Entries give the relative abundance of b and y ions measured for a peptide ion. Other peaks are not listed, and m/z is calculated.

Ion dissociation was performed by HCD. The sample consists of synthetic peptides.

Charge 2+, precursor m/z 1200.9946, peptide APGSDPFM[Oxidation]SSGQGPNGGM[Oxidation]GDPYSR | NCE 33
• mz[175.119]=32 [y1]
• mz[262.151]=6 [y2]
• mz[428.178]=18 [b5]
• mz[522.267]=100 [y4]
• mz[955.394]=9 [y9]
• mz[1223.511]=10 [y12]

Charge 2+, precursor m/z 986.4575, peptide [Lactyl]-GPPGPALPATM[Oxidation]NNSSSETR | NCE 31
• mz[130.050]=1 [b1]
• mz[175.119]=15 [y1]
• mz[227.103]=60 [b2]
• mz[276.167]=15 [y2]
• mz[324.155]=45 [b3]
• mz[381.177]=77 [b4]
• mz[405.209]=8 [y3]
• mz[478.230]=38 [b5]
• mz[492.241]=8 [y4]
• mz[521.217]=1 [y9(2+)]
• mz[549.267]=70 [b6]
• mz[579.273]=8 [y5]
• mz[607.259]=7 [y11(2+)]
• mz[655.786]=15 [y12(2+)]
• mz[662.351]=7 [b7]
• mz[666.305]=6 [y6]
• mz[712.328]=7 [y13(2+)]
• mz[780.348]=6 [y7]
• mz[796.373]=9 [y15(2+)]
• mz[824.883]=3 [y16(2+)]
• mz[873.410]=9 [y17(2+)]
• mz[894.391]=10 [y8]
• mz[921.936]=56 [y18(2+)]
• mz[1041.427]=2 [y9]
• mz[1142.474]=7 [y10]
• mz[1213.511]=5 [y11]
• mz[1310.564]=100 [y12]
• mz[1423.648]=9 [y13]
• mz[1494.685]=1 [y14]
• mz[1591.738]=9 [y15]
• mz[1648.760]=3 [y16]
• mz[1745.812]=8 [y17]

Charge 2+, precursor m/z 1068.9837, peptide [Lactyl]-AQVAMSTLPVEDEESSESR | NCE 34
• mz[175.119]=8 [y1]
• mz[262.151]=8 [y2]
• mz[391.194]=2 [y3]
• mz[478.226]=3 [y4]
• mz[565.258]=8 [y5]
• mz[694.300]=4 [y6]
• mz[823.343]=9 [y7]
• mz[938.370]=5 [y8]
• mz[1067.412]=8 [y9]
• mz[1166.481]=2 [y10]
• mz[1263.534]=100 [y11]
• mz[1376.618]=16 [y12]
• mz[1477.665]=12 [y13]
• mz[1564.697]=11 [y14]

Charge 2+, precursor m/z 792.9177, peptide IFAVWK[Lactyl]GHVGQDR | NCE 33
• mz[175.119]=55 [y1]
• mz[261.160]=75 [b2]
• mz[332.197]=83 [b3]
• mz[418.204]=5 [y3]
• mz[475.226]=35 [y4]
• mz[484.749]=9 [y8(2+)]
• mz[574.294]=16 [y5]
• mz[577.789]=23 [y9(2+)]
• mz[627.323]=9 [y10(2+)]
• mz[662.841]=16 [y11(2+)]
• mz[711.353]=24 [y6]
• mz[736.376]=9 [y12(2+)]
• mz[768.375]=100 [y7]
• mz[817.461]=5 [b6]
• mz[968.491]=73 [y8]
• mz[1154.570]=88 [y9]
• mz[1253.639]=26 [y10]
• mz[1324.676]=28 [y11]

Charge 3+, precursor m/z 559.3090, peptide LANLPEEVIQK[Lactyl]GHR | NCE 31
• mz[175.119]=51 [y1]
• mz[185.128]=32 [b2]
• mz[285.161]=1 [y4(2+)]
• mz[299.171]=34 [b3]
• mz[312.178]=5 [y2]
• mz[349.191]=2 [y5(2+)]
• mz[369.199]=20 [y3]
• mz[405.733]=1 [y6(2+)]
• mz[412.255]=5 [b4]
• mz[455.267]=5 [y7(2+)]
• mz[519.788]=5 [y8(2+)]
• mz[569.315]=20 [y4]
• mz[584.309]=5 [y9(2+)]
• mz[632.836]=100 [y10(2+)]
• mz[654.364]=1 [b11(2+)]
• mz[689.378]=11 [y11(2+)]
• mz[697.374]=26 [y5]
• mz[746.399]=5 [y12(2+)]
• mz[751.404]=1 [b13(2+)]
• mz[767.393]=1 [b7]
• mz[781.918]=6 [y13(2+)]
• mz[810.458]=21 [y6]
• mz[866.462]=1 [b8]
• mz[909.526]=13 [y7]
• mz[1038.569]=16 [y8]
• mz[1107.604]=1 [b10]
• mz[1167.612]=5 [y9]
• mz[1264.664]=13 [y10]